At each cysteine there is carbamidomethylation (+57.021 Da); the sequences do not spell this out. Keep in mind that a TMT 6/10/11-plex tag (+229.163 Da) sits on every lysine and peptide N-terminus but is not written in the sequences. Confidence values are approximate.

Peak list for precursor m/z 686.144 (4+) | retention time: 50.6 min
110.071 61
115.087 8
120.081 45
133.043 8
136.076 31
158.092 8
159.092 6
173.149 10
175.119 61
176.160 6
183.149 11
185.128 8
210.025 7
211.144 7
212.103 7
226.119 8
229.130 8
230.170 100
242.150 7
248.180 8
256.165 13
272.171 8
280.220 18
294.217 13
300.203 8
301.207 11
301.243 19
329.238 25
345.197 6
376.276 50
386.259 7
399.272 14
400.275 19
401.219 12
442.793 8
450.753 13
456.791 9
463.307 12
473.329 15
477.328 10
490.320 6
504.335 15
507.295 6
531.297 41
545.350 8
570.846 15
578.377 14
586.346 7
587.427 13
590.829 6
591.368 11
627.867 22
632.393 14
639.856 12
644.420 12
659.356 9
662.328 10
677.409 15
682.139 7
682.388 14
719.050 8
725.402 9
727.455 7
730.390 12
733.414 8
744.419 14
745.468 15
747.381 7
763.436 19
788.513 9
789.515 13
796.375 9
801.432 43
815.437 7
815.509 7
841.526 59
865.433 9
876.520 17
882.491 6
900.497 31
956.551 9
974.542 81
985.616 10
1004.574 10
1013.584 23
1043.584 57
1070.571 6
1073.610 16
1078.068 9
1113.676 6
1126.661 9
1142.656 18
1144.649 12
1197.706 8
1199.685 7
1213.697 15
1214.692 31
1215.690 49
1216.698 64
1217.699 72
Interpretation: KPPMIDNPNYQGIWKPR (fairly high, 95%)
Modifications: only the fixed ones | Formula: C118[13C]12H204N29[15N]3O30S | Calculated mass: 2740.5455 Da | Matched intensity: 20% | Cleavages seen: 10 of 16 | Cleavage: one end was not made by the enzyme | Stretches of unproven order: P2-M4, I5-D6, P8-N9, G12-I13, W14-K15
Fragment matches:
136.076  immonium Y
158.092  y1-NH3
159.092  immonium W
175.119  y1
230.170  tag ion
272.171  y2
294.217  b1²⁺
456.791  b4²⁺
570.846  b6²⁺
587.427  b1
627.867  b7²⁺
719.050  y16³⁺
733.414  b9²⁺
744.419  y10²⁺
815.509  y4
985.616  y6
1078.068  y16²⁺
1113.676  y7

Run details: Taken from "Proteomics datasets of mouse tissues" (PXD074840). Species: Mus musculus. Digestion protease: trypsin. The spectra come from Orbitrap Exploris 240, and fragmentation was by HCD.